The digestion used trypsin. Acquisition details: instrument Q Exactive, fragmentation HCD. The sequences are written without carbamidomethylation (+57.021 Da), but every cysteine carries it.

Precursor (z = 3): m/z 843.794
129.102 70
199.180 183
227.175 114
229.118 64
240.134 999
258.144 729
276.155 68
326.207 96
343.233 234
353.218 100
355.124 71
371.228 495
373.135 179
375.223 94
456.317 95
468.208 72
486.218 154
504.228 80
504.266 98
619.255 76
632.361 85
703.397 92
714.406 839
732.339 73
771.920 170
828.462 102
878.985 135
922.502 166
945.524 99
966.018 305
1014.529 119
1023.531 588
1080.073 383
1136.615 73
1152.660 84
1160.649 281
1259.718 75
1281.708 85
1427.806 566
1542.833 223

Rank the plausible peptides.
- GSLLIDSSTIDPAVSKELAKEVEK - 99%

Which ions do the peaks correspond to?
b3-H2O 240.134
y13++ 714.406
b3 258.144
y19++ 1023.531
y13 1427.806
b4 371.228
y20++ 1080.073
y18++ 966.018
y10 1160.649
a4 343.233
y14 1542.833
internal-LL-CO 199.180
y14++ 771.920
y17++ 922.502
y16++ 878.985
y19-H2O++ 1014.529
internal-LL 227.175
y15++ 828.462
b4-H2O 353.218
y8 945.524
y4 504.266
y3 375.223
y6 703.397
y5 632.361
y11 1259.718
y21++ 1136.615
y1-H2O 129.102
y2 276.155
internal-ID 229.118

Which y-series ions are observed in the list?
y2, y3, y4, y5, y6, y8, y10, y11, y13, y14, y15, y16, y17, y18, y19, y20 and y21.